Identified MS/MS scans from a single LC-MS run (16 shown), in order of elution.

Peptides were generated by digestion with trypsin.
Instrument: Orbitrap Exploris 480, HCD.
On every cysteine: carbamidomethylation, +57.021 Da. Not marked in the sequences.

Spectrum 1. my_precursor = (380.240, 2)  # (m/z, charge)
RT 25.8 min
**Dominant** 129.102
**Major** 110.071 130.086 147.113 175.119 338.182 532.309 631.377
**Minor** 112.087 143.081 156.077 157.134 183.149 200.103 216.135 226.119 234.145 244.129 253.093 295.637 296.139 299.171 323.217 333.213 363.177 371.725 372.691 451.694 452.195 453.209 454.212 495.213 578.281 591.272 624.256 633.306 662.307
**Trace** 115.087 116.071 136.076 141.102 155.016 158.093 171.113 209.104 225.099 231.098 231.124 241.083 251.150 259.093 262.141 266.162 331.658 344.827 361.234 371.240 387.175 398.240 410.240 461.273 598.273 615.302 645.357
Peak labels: {"129.102": "y(1)-H2O", "532.309": "y(5)", "631.377": "y(6)", "147.113": "y(1)", "130.086": "y(1)-NH3", "299.171": "VAQ internal", "234.145": "y(2)", "333.213": "y(3)", "371.725": "precursor-NH3^2+", "216.135": "y(2)-H2O", "461.273": "y(4)", "410.240": "b(4)-NH3", "398.240": "VAQV internal"}
Interpretation: KVAQVSK
Probability: 99%
PTMs: none; Bond coverage: 6 of 6

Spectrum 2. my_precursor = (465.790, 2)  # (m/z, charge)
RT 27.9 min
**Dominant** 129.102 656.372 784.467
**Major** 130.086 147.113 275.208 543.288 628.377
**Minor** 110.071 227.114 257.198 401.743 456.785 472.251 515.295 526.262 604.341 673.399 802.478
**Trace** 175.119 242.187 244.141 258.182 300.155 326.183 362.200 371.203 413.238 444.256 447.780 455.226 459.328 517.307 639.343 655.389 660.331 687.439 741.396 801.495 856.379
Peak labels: {"129.102": "y(1)-H2O", "784.467": "b(7)", "656.372": "b(6)", "147.113": "y(1)", "543.288": "b(5)", "628.377": "a(6)", "130.086": "y(1)-NH3", "275.208": "y(2)", "472.251": "b(4)", "456.785": "precursor-H2O^2+", "526.262": "b(5)-NH3", "227.114": "b(2)-NH3", "515.295": "a(5)", "257.198": "y(2)-H2O", "258.182": "y(2)-NH3", "244.141": "b(2)", "687.439": "y(6)", "459.328": "y(4)", "455.226": "b(4)-NH3", "326.183": "b(3)-NH3", "242.187": "IK internal", "300.155": "VEA internal", "444.256": "a(4)", "639.343": "b(6)-NH3", "413.238": "VEAI internal"}
Interpretation: SRVEAIKK
Probability: 99%
PTMs: none; Bond coverage: 5 of 7

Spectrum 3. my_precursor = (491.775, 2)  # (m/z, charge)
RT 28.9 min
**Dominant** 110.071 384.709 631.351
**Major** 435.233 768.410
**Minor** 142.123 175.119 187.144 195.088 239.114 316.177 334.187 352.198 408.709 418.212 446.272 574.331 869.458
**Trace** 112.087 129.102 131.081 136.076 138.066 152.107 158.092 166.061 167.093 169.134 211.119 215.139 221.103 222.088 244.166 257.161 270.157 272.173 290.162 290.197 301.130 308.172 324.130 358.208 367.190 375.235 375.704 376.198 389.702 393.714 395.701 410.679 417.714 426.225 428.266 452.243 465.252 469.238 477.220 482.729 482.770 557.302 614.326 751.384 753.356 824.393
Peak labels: {"631.351": "y(6)", "384.709": "y(7)^2+", "110.071": "imm. H", "768.410": "y(7)", "435.233": "y(8)^2+", "574.331": "y(5)", "195.088": "HG internal", "175.119": "y(1)", "239.114": "TH internal", "187.144": "a(2)", "446.272": "y(4)", "334.187": "b(3)-H2O", "352.198": "b(3)", "316.177": "y(6)^2+", "869.458": "y(8)", "614.326": "y(6)-NH3", "375.704": "y(7)-H2O^2+", "215.139": "b(2)", "167.093": "HG-CO internal", "375.235": "y(3)", "426.225": "y(8)-H2O^2+", "376.198": "y(7)-NH3^2+", "221.103": "TH-H2O internal", "158.092": "y(1)-NH3", "428.266": "y(4)-H2O", "211.119": "TH-CO internal", "482.770": "precursor-H2O^2+", "557.302": "y(5)-NH3", "257.161": "y(2)-NH3", "751.384": "y(7)-NH3", "358.208": "y(3)-NH3", "112.087": "imm. R-NH3"}
Interpretation: LTHGQATVR
Probability: 99%
PTMs: none; Bond coverage: 7 of 8

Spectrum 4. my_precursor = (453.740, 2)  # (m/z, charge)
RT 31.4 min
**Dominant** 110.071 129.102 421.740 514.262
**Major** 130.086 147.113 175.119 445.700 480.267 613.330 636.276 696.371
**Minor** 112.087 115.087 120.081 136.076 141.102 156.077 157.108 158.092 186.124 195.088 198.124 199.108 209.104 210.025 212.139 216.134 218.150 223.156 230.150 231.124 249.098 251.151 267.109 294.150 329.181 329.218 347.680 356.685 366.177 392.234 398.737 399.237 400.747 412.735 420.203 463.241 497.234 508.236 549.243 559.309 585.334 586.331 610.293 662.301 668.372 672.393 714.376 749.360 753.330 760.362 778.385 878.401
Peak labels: {"129.102": "y(1)-H2O", "514.262": "b(4)", "421.740": "precursor-CH4SO^2+", "147.113": "y(1)", "613.330": "b(5)", "130.086": "y(1)-NH3", "696.371": "b(6)-CH4SO", "230.150": "y(2)-CH4SO", "329.218": "y(3)-CH4SO", "112.087": "imm. R-NH3", "497.234": "b(4)-NH3", "585.334": "a(5)", "508.236": "y(4)", "760.362": "b(6)", "294.150": "y(2)", "399.237": "b(3)"}
Interpretation: RLEDVM[+15.9949]K
Probability: 95%
PTMs: oxidation on M6; Bond coverage: 4 of 6

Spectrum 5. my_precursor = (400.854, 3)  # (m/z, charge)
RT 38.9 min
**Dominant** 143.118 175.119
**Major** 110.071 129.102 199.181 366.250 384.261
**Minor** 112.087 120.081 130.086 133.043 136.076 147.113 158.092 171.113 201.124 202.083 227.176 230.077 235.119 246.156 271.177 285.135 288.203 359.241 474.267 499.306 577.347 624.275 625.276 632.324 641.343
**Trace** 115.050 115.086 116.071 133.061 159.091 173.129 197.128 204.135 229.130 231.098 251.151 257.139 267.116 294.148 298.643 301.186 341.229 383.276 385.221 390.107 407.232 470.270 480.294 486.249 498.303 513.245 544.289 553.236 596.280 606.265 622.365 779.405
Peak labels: {"143.118": "a(2)", "129.102": "y(1)-H2O", "110.071": "imm. H", "147.113": "y(1)", "641.343": "y(5)", "130.086": "y(1)-NH3", "577.347": "y(5)-CH4SO", "133.043": "imm. C(cam)", "171.113": "b(2)", "544.289": "y(4)", "390.107": "NDC internal", "294.148": "y(2)", "480.294": "y(4)-CH4SO", "407.232": "y(3)"}
Interpretation: GINDCPHIM[+15.9949]K
Probability: 99%
PTMs: oxidation on M9; Bond coverage: 6 of 9
Probable second peptide in the scan: AGHTEGAVDLAR, charge 3, m/z 399.54; its peaks: y(1) 175.119, y(2) 246.156, y(3) 359.241, y(4) 474.267, b(6) 553.236, b(7) 624.275

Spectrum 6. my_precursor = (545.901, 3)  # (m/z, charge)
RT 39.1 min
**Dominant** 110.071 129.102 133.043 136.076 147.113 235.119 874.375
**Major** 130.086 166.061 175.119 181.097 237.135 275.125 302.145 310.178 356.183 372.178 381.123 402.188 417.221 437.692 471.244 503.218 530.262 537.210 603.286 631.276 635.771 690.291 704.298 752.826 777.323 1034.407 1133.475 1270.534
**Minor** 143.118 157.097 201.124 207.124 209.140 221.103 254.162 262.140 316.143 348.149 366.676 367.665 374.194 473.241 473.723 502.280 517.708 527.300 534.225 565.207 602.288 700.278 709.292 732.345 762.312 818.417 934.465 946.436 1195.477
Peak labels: {"874.375": "y(7)", "129.102": "y(1)-H2O", "136.076": "imm. Y", "147.113": "y(1)", "110.071": "imm. H", "235.119": "PH internal", "133.043": "imm. C(cam)", "1034.407": "y(8)", "130.086": "y(1)-NH3", "777.323": "y(6)", "690.291": "y(5)", "310.178": "y(2)", "635.771": "y(10)^2+", "372.178": "PHH internal", "275.125": "HH internal", "1133.475": "y(9)", "530.262": "y(4)", "437.692": "y(7)^2+", "1270.534": "y(10)", "503.218": "b(4)", "471.244": "PHHV internal", "752.826": "y(12)^2+", "704.298": "y(11)^2+", "237.135": "HV internal", "631.276": "PHHVC internal", "381.123": "CGY internal", "209.140": "HV-CO internal", "374.194": "HHV internal", "602.288": "b(5)", "565.207": "PSCGY internal", "534.225": "HHVC internal", "348.149": "b(3)-H2O", "762.312": "b(6)", "517.708": "y(8)^2+", "207.124": "PH-CO internal", "473.241": "y(3)"}
Interpretation: MPHHVCPSCGYYK
Probability: 99%
PTMs: only the fixed ones; Bond coverage: 12 of 12

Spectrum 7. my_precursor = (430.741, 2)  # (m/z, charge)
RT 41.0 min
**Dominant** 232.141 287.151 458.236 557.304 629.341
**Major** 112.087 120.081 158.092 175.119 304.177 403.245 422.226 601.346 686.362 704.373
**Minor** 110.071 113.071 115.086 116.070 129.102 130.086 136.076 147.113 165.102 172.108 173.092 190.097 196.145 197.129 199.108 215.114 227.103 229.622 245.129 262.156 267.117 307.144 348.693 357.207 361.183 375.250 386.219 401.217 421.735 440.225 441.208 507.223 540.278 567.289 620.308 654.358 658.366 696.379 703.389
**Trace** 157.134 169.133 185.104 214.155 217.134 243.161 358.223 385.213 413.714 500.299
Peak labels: {"232.141": "y(2)", "458.236": "y(4)", "287.151": "b(2)-NH3", "557.304": "y(5)", "629.341": "b(5)", "120.081": "imm. F", "304.177": "b(2)", "601.346": "a(5)", "175.119": "y(1)", "403.245": "b(3)", "422.226": "precursor-NH3^2+", "686.362": "b(6)", "158.092": "y(1)-NH3", "112.087": "imm. R-NH3", "696.379": "y(6)-NH3", "197.129": "VP internal", "348.693": "y(6)-NH3^2+", "375.250": "a(3)", "386.219": "b(3)-NH3", "215.114": "y(2)-NH3", "441.208": "y(4)-NH3", "658.366": "a(6)", "357.207": "y(6)^2+", "227.103": "PE internal", "361.183": "y(3)", "440.225": "y(4)-H2O", "229.622": "y(4)^2+", "540.278": "y(5)-NH3", "421.735": "precursor-H2O^2+", "199.108": "PE-CO internal", "500.299": "b(4)", "169.133": "VP-CO internal"}
Interpretation: FRVPEGR
Probability: 99%
PTMs: none; Bond coverage: 6 of 6

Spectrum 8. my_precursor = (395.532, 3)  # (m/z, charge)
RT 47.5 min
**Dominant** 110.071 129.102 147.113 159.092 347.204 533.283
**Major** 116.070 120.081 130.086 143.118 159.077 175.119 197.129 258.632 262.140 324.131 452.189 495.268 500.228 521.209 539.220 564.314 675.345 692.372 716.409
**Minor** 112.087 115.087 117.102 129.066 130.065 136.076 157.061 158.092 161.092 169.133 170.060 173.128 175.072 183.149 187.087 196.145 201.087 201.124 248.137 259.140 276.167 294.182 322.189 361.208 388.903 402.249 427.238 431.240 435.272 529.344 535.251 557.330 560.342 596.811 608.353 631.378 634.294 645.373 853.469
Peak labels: {"110.071": "imm. H", "159.092": "imm. W", "347.204": "y(3)", "533.283": "y(4)", "175.119": "y(1)", "539.220": "b(5)", "452.189": "b(4)", "324.131": "b(3)", "521.209": "b(5)-H2O", "159.077": "a(2)", "258.632": "y(4)-NH3^2+", "276.167": "y(2)", "634.294": "b(6)-H2O", "112.087": "imm. R-NH3", "259.140": "y(2)-NH3", "158.092": "y(1)-NH3"}
Interpretation: DAHQSLWATR
Probability: 99%
PTMs: none; Bond coverage: 7 of 9

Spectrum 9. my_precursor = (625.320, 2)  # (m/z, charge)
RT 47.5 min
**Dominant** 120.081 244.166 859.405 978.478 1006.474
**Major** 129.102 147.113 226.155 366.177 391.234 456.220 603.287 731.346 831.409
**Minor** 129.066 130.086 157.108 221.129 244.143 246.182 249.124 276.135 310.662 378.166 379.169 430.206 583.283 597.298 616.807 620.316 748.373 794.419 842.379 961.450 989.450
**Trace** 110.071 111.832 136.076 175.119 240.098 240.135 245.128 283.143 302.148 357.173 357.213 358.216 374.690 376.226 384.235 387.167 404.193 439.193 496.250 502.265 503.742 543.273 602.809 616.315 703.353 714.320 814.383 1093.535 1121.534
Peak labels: {"244.166": "y(2)", "978.478": "a(8)", "1006.474": "b(8)", "859.405": "b(7)", "120.081": "imm. F", "456.220": "b(4)", "731.346": "b(6)", "129.102": "y(1)-H2O", "147.113": "y(1)", "603.287": "b(5)", "226.155": "y(2)-H2O", "831.409": "a(7)", "366.177": "b(6)^2+", "391.234": "y(3)", "616.807": "precursor-NH3^2+", "794.419": "y(6)", "130.086": "y(1)-NH3", "430.206": "b(7)^2+", "244.143": "b(2)", "989.450": "b(8)-NH3", "842.379": "b(7)-NH3", "276.135": "FQ internal", "703.353": "a(6)", "302.148": "b(5)^2+", "714.320": "b(6)-NH3", "503.742": "b(8)^2+", "404.193": "FQQ internal", "439.193": "b(4)-NH3", "357.173": "b(6)-H2O^2+", "502.265": "y(4)-NH3", "1093.535": "y(9)", "245.128": "FP internal", "616.315": "precursor-H2O^2+"}
Interpretation: RSPDFQQFPK
Probability: 99%
PTMs: none; Bond coverage: 8 of 9

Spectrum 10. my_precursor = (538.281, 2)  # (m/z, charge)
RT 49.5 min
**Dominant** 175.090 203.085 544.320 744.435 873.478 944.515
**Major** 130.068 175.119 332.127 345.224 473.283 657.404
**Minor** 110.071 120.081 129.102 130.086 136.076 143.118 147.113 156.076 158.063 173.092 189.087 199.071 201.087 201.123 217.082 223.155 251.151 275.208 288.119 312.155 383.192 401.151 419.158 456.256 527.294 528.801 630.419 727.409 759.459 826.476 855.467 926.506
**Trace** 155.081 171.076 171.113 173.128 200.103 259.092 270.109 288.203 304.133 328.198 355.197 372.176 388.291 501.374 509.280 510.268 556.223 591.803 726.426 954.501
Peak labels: {"873.478": "y(8)", "744.435": "y(7)", "175.090": "a(2)", "544.320": "y(5)", "944.515": "y(9)", "203.085": "b(2)", "657.404": "y(6)", "473.283": "y(4)", "175.119": "y(1)", "345.224": "y(3)", "332.127": "b(3)", "201.087": "AE internal", "855.467": "y(8)-H2O", "456.256": "y(4)-NH3", "173.092": "AE-CO internal", "288.119": "AES internal", "401.151": "b(4)-H2O", "926.506": "y(9)-H2O", "201.123": "SL internal", "419.158": "b(4)", "143.118": "GI-CO internal", "527.294": "y(5)-NH3", "727.409": "y(7)-NH3", "270.109": "AES-H2O internal", "173.128": "SL-CO internal", "726.426": "y(7)-H2O", "288.203": "y(2)", "328.198": "y(3)-NH3", "171.113": "GI internal", "304.133": "a(3)", "200.103": "AQ internal"}
Interpretation: MAESLAQGIR
Probability: 99%
PTMs: none; Bond coverage: 9 of 9
Probable second peptide in the scan: ESVEELIKK, charge 2, m/z 537.81; its peaks: y(1) 147.113, b(2) 217.082, y(2) 275.208, y(3) 388.291, y(4) 501.374, y(5) 630.419, y(6) 759.459

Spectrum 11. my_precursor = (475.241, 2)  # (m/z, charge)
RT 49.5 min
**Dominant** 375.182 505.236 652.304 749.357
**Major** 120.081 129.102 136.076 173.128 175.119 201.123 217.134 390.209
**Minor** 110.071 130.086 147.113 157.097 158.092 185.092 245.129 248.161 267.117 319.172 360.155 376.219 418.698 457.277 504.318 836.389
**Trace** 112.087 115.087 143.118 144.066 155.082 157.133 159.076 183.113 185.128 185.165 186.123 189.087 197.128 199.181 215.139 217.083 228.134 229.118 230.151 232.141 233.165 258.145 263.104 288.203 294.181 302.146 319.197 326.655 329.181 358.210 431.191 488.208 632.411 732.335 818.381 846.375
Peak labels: {"652.304": "y(6)", "505.236": "y(5)", "749.357": "y(7)", "375.182": "y(7)^2+", "217.134": "PF-CO internal", "390.209": "y(4)", "173.128": "a(2)", "120.081": "imm. F", "201.123": "b(2)", "175.119": "y(1)", "836.389": "y(8)", "245.129": "PF internal", "360.155": "PFD internal", "157.097": "SP-CO internal", "319.172": "y(3)", "418.698": "y(8)^2+", "185.092": "SP internal", "158.092": "y(1)-NH3", "302.146": "y(3)-NH3", "112.087": "imm. R-NH3", "732.335": "y(7)-NH3", "232.141": "y(2)", "431.191": "PFDA internal", "183.113": "b(2)-H2O", "488.208": "y(5)-NH3", "159.076": "AS internal", "326.655": "y(6)^2+", "818.381": "y(8)-H2O", "263.104": "FD internal"}
Interpretation: ISPFDASGR
Probability: 99%
PTMs: none; Bond coverage: 8 of 8

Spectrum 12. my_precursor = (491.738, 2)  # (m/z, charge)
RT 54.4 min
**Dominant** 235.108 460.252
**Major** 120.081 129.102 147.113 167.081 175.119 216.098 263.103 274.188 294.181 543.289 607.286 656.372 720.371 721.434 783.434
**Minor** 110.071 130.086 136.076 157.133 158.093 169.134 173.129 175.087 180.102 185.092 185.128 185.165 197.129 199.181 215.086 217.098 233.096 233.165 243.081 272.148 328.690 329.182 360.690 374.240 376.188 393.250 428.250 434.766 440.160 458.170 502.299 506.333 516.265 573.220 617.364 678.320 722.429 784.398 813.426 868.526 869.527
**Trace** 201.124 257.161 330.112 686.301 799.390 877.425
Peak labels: {"235.108": "a(2)", "460.252": "y(4)", "543.289": "y(5)-CH4SO", "656.372": "y(6)-CH4SO", "607.286": "y(5)", "120.081": "imm. F", "263.103": "b(2)", "720.371": "y(6)", "175.119": "y(1)", "274.188": "y(2)", "328.690": "y(6)-CH4SO^2+", "360.690": "y(6)^2+", "376.188": "b(3)", "158.093": "y(1)-NH3", "257.161": "y(2)-NH3"}
Interpretation: DFLM[+15.9949]GEVR
Probability: 99%
PTMs: oxidation on M4; Bond coverage: 5 of 7

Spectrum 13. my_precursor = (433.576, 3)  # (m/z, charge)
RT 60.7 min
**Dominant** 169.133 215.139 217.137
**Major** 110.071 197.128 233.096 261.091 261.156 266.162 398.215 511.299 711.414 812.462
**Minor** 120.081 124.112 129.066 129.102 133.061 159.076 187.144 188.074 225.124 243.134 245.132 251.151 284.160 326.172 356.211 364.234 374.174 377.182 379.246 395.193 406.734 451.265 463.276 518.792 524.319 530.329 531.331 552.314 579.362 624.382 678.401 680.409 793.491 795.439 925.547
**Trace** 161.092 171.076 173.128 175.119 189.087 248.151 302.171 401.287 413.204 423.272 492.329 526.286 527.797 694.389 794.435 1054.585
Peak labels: {"217.137": "a(2)", "812.462": "y(7)", "398.215": "y(3)", "261.156": "y(2)", "711.414": "y(6)", "110.071": "imm. H", "511.299": "y(4)", "245.132": "b(2)", "925.547": "y(8)", "624.382": "y(5)", "406.734": "y(7)^2+", "518.792": "y(9)-H2O^2+", "374.174": "b(3)", "379.246": "LHK internal", "133.061": "y(1)", "451.265": "SLLH internal", "284.160": "ITS-H2O internal", "795.439": "y(7)-NH3", "364.234": "LLH internal", "463.276": "y(8)^2+", "356.211": "y(6)^2+", "492.329": "LLHK internal", "302.171": "ITS internal", "527.797": "y(9)^2+", "694.389": "y(6)-NH3", "1054.585": "y(9)"}
Interpretation: LMEITSLLHKN
Probability: 99%
PTMs: none; Bond coverage: 9 of 10

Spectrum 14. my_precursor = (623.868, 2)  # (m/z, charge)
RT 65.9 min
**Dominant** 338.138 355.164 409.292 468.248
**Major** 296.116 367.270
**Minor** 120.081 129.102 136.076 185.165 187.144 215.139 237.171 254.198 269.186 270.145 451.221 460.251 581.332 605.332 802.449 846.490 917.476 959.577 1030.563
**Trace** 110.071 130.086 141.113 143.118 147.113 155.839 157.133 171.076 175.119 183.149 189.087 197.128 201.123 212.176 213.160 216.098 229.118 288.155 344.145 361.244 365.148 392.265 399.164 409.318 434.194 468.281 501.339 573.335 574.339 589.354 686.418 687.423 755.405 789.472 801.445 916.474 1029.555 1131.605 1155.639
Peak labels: {"846.490": "y(8)", "270.145": "b(3)-H2O", "129.102": "y(1)-H2O", "959.577": "y(9)", "189.087": "b(2)", "147.113": "y(1)", "130.086": "y(1)-NH3", "171.076": "b(2)-H2O", "789.472": "y(7)", "589.354": "y(5)", "288.155": "b(3)", "361.244": "y(3)"}
Interpretation: STVIGSIVETIK
Probability: 90%
PTMs: none; Bond coverage: 7 of 11
Probable second peptide in the scan: ITLDDIIPSTR, charge 2, m/z 622.35; its peaks: y(1) 175.119, b(2) 215.139, y(4) 460.251, y(5) 573.335, y(6) 686.418, y(7) 801.445, y(8) 916.474, y(9) 1029.555

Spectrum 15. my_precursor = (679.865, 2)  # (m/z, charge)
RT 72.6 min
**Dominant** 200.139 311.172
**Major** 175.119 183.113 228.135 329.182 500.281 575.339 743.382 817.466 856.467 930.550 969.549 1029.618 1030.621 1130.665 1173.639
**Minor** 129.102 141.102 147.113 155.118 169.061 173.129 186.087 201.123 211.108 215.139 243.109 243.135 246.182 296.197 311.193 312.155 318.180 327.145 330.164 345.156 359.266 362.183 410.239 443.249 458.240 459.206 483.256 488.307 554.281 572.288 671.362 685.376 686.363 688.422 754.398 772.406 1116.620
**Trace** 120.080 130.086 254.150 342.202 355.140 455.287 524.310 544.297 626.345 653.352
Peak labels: {"856.467": "y(7)", "743.382": "y(6)", "500.281": "y(4)", "969.549": "y(8)", "175.119": "y(1)", "1173.639": "y(10)", "243.109": "b(3)", "186.087": "b(2)", "686.363": "y(5)", "169.061": "b(2)-NH3", "483.256": "y(4)-NH3", "318.180": "GFI internal", "1116.620": "y(9)", "120.080": "imm. F"}
Interpretation: GQGFILGWPLDR
Probability: 99%
PTMs: none; Bond coverage: 8 of 11
Probable second peptide in the scan: NLTVLELSELVK, charge 2, m/z 679.40; its peaks: y(1) 147.113, b(2) 228.135, y(2) 246.182, b(3) 329.182, y(3) 359.266, y(4) 488.307, y(5) 575.339, y(6) 688.422, y(7) 817.466, y(8) 930.550, y(9) 1029.618, y(10) 1130.665

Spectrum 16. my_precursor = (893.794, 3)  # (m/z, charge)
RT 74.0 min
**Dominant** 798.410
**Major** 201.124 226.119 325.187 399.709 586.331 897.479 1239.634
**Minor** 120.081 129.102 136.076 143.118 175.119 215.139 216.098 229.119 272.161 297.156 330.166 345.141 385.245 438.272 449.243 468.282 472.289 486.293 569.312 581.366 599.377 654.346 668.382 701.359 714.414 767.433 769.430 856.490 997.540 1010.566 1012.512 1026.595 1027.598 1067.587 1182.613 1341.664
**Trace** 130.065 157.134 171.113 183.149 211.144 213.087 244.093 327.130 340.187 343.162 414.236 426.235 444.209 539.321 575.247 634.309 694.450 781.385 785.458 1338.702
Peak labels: {"798.410": "y(7)", "897.479": "y(8)", "586.331": "y(5)", "201.124": "a(2)", "1239.634": "y(12)", "325.187": "PQV internal", "226.119": "PQ internal", "399.709": "y(7)^2+", "229.119": "b(2)", "1067.587": "y(10)", "654.346": "b(6)", "438.272": "PQVI internal", "330.166": "b(3)", "472.289": "y(4)", "668.382": "PQVIMV internal", "569.312": "PQVIM internal", "767.433": "b(7)", "175.119": "y(1)", "215.139": "IT internal", "701.359": "y(6)", "345.141": "TNE internal", "1010.566": "y(9)", "997.540": "b(9)", "1182.613": "y(11)", "143.118": "GI-CO internal", "1341.664": "b(12)", "449.243": "y(8)^2+", "216.098": "TN internal", "244.093": "NE internal", "1338.702": "y(13)", "183.149": "PL-CO internal", "343.162": "NEV internal", "426.235": "TPQV internal", "327.130": "PDN internal", "171.113": "GI internal", "444.209": "VTNE internal", "211.144": "PL internal", "781.385": "y(7)-NH3", "213.087": "PD internal"}
Interpretation: DITPQVIMVTNEVGDGIVPDNPLSR
Probability: 99%
PTMs: none; Bond coverage: 16 of 24